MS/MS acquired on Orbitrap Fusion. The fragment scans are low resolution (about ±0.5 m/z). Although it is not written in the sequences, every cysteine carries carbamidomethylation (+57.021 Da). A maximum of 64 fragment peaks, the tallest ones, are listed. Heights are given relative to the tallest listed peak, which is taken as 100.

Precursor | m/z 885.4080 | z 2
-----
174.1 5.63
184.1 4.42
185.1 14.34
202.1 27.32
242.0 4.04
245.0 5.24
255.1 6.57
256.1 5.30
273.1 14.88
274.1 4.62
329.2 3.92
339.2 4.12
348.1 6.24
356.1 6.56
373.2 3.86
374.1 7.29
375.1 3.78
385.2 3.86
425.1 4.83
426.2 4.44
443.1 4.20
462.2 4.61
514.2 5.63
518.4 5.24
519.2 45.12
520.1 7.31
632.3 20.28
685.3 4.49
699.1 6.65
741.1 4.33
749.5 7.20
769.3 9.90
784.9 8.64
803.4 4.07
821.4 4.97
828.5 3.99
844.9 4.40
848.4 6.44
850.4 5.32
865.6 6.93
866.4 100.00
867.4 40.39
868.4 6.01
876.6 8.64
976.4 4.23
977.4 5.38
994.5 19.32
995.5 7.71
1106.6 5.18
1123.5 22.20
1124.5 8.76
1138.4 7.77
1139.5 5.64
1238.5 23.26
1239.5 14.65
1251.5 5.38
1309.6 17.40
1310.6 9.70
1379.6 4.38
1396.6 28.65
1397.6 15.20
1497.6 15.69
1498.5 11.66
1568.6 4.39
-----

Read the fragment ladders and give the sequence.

Precursor record: m/z 885.4080 | charge 2+ | neutral mass 1768.801 Da.

y ions: C-terminus first, starting mass water plus a proton (19.018):
y ion 185.1: +166.1 = an unread stretch
y ion 348.1: +163.0 = Y
y ion 462.2: +114.1 = N
y ion 519.2: +57.0 = G
y ion 632.3: +113.1 = L/I
y ion 769.3: +137.0 = H
y ion 866.4: +97.1 = P
y ion 994.5: +128.1 = K/Q
y ion 1123.5: +129.0 = E
y ion 1238.5: +115.0 = D
y ion 1309.6: +71.1 = A
y ion 1396.6: +87.0 = S
y ion 1497.6: +101.0 = T
Step from the final y ion to the whole peptide (MH+): 272.2 = an unread stretch

b ladder, read from the N-terminal end, beginning with a proton (1.007):
b2 202.1: +201.1 = a gap (could be N + S, in either order)
b3 273.1: +71.0 = A
b4 374.1: +101.0 = T
b ion 1138.4: +764.3 = an unread stretch
b ion 1251.5: +113.1 = L/I

From these steps alone: <201.1>ATSADE(K/Q)PHLGNY<166.1>. L = Leu or Ile.

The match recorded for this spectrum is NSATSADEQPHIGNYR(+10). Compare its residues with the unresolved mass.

NS weighs 201.075, for the gap of 201.1.
R(+10) weighs 166.109, for the gap of 166.1.
The peptide's calculated mass is 1768.800 Da.

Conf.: 0.99
Ion assignments:
174.1: a2
184.1: b2-H2O
185.1: y1
202.1: b2
245.0: a3
255.1: b3-H2O
273.1: b3
348.1: y2
356.1: b4-H2O
374.1: b4
443.1: b5-H2O
462.2: y3
514.2: b6-H2O
519.2: y4
520.1: y4 iso1
632.3: y5
749.5: y13 2+
769.3: y6
784.9: y14 2+
828.5: y15 2+
848.4: y7-H2O
866.4: y7
867.4: y7 iso1
876.6: precursor-H2O 2+
976.4: y8-H2O
977.4: y8-NH3
994.5: y8
995.5: y8 iso1
1106.6: y9-NH3
1123.5: y9
1124.5: y9 iso1
1138.4: b11
1139.5: b11 iso1
1238.5: y10
1239.5: y10 iso1
1251.5: b12
1309.6: y11
1310.6: y11 iso1
1379.6: y12-NH3
1396.6: y12
1397.6: y12 iso1
1497.6: y13
1498.5: y13 iso1